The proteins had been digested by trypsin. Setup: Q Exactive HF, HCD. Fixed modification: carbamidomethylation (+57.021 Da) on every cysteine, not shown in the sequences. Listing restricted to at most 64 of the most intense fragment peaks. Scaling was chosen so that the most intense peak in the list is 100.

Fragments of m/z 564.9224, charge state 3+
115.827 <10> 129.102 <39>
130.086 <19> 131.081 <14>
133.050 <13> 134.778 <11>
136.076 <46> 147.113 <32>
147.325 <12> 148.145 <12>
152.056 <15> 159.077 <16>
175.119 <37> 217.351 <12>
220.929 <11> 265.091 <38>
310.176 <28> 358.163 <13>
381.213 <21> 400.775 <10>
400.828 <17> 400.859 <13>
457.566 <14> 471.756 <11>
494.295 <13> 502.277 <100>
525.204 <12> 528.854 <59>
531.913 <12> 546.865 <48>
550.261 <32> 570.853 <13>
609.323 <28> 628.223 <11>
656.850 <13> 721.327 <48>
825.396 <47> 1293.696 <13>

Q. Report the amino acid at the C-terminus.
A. It is lysine (K).

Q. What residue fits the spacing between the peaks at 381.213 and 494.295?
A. It works out to 113.082, which fits leucine or isoleucine (L/I) (residue mass 113.084).

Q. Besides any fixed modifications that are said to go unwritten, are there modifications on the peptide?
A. Yes. Mods: oxidation on M7.

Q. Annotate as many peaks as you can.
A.
* 129.102 = y1-H2O
* 130.086 = y1-NH3
* 136.076 = imm Y
* 147.113 = y1
* 310.176 = y2
* 358.163 = int(EDL)
* 381.213 = y3
* 494.295 = y4
* 550.261 = b4
* 609.323 = y5
* 721.327 = b6
* 825.396 = y7

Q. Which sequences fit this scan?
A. RYTENGM[Oxidation]SEDLAYK
Match probability: 0.99
Also possible: n/a

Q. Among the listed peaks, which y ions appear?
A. y1, y2, y3, y4, y5 and y7.